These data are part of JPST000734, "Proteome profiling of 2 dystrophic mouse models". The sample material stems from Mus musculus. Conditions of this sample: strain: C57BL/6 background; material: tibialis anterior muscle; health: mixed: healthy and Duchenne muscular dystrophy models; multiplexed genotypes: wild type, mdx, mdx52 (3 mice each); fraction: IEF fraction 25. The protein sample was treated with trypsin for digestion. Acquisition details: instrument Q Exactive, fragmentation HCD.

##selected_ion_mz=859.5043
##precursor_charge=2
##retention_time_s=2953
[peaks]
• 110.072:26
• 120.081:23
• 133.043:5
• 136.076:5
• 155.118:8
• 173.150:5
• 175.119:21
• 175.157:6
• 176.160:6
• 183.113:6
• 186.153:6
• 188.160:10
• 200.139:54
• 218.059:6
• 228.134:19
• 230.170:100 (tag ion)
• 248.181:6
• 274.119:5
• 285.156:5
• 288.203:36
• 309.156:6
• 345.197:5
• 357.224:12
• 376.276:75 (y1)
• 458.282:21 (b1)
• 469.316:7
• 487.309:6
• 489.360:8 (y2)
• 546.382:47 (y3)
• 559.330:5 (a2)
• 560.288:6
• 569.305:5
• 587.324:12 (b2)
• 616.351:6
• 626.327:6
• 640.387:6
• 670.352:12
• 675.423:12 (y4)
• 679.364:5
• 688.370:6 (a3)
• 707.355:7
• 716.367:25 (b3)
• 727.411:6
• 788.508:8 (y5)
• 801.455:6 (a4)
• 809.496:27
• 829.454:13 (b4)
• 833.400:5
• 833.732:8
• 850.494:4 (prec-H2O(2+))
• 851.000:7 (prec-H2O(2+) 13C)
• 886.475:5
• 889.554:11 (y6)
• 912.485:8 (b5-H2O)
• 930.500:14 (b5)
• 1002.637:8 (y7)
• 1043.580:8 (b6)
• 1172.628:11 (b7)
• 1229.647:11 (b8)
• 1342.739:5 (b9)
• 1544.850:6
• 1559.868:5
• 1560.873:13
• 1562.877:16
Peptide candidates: {"[TMT6plex]-K[Succinyl]EELTLEGIK[TMT6plex]": "90%"}
Modified residues: a TMT 6/10/11-plex tag on the N-terminus, succinylation on K1 and a TMT 6/10/11-plex tag on K10 | Monoisotopic mass: 1716.9915 Da | Error: +1.5 ppm | Bonds covered: 9 of 9 | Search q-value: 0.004 | Protein match: Eukaryotic initiation factor 4A-II (Eif4a2, P10630) | Position in protein: 239-248 | Precursor neutral mass: 1716.994 Da